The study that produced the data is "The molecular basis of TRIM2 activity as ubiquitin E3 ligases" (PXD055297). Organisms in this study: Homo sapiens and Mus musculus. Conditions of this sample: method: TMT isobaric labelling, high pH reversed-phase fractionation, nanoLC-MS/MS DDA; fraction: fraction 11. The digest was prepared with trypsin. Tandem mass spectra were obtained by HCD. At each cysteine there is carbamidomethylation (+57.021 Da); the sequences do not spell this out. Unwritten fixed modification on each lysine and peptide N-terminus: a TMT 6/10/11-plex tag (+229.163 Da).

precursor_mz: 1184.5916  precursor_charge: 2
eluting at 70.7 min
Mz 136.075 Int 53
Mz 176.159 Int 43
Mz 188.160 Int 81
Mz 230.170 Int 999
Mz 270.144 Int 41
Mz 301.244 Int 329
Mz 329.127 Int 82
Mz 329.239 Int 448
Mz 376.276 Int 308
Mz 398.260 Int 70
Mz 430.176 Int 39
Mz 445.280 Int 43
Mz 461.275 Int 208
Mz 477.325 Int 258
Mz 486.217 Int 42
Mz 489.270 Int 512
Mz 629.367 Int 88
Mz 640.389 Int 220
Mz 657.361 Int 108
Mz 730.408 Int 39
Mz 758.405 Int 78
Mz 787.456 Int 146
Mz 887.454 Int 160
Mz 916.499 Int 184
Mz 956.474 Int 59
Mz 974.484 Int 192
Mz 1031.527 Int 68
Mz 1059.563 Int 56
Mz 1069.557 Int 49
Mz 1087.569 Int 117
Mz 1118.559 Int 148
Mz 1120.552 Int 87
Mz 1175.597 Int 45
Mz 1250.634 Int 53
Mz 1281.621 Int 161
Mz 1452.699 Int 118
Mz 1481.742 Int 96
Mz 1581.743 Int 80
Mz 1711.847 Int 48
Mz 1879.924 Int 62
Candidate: VCPATESIYSDEFYTK (confidence 99%)
Molecular formula: C101[13C]8H164N20[15N]2O34S | Error: -1.0 ppm | Share of listed intensity explained: 92% | Bond coverage: 14 of 15 | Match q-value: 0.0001 | Stretches of unproven order: P3-A4
Peak identities: 136.075 Y immonium, 230.170 tag ion, 270.144 internal PAT, 301.244 a1, 329.127 internal CPA, 329.239 b1, 376.276 y1, 430.176 internal CPAT, 461.275 a2, 477.325 y2, 486.217 internal PATES, 489.270 b2, 629.367 a4, 640.389 y3, 657.361 b4, 758.405 b5, 787.456 y4, 887.454 b6, 916.499 y5, 956.474 b7-H2O, 974.484 b7, 1031.527 y6, 1069.557 b8-H2O, 1087.569 b8, 1118.559 y7, 1175.597 prec-H2O^2, 1250.634 b9, 1281.621 y8, 1452.699 b11, 1481.742 y10, 1581.743 b12, 1879.924 y14